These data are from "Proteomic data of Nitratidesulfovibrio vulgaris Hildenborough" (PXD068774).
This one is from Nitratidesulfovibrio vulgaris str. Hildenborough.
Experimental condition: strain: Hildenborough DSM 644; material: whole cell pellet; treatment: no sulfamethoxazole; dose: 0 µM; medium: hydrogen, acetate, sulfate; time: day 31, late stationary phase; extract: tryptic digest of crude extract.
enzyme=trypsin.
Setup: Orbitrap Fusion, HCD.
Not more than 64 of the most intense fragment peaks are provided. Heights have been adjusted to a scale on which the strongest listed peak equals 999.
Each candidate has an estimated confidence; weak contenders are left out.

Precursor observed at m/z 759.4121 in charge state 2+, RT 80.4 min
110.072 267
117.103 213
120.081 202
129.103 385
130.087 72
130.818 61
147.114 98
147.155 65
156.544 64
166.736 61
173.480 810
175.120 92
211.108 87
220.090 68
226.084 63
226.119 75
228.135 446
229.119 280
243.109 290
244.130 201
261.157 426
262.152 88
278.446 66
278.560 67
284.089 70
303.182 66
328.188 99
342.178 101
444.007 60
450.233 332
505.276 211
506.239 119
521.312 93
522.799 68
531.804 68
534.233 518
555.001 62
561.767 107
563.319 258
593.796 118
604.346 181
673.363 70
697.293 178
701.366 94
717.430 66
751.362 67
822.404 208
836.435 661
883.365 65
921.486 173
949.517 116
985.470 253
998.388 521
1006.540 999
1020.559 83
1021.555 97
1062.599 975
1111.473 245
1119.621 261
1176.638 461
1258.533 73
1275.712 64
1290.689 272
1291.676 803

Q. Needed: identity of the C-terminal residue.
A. That is arginine (R).

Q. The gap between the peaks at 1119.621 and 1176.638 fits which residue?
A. The gap equals 57.017 and corresponds to glycine (G), which has a residue mass of 57.021.

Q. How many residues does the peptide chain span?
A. Residues: 14.

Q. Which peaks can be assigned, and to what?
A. 175.120 y_1, 262.152 y_2, 450.233 y_4, 563.319 y_5, 836.435 y_7, 949.517 y_8, 1006.540 y_9, 1119.621 y_10, 1176.638 y_11, 1290.689 y_12, 228.135 b_2, 342.178 b_3, 701.366 y_13-NH3^2, 211.108 b_2-NH3

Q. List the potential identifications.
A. VQNGLGIC[Carbamidomethyl]ILSTSR
Reliability: very strong

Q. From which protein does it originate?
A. Small ribosomal subunit protein uS8 (rpsH, Q72CG6), residues 91 to 104.

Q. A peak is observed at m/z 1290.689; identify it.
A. The ion y_12 accounts for m/z 1290.689: the last 12 residues (NGLGICILSTSR), charge 1+.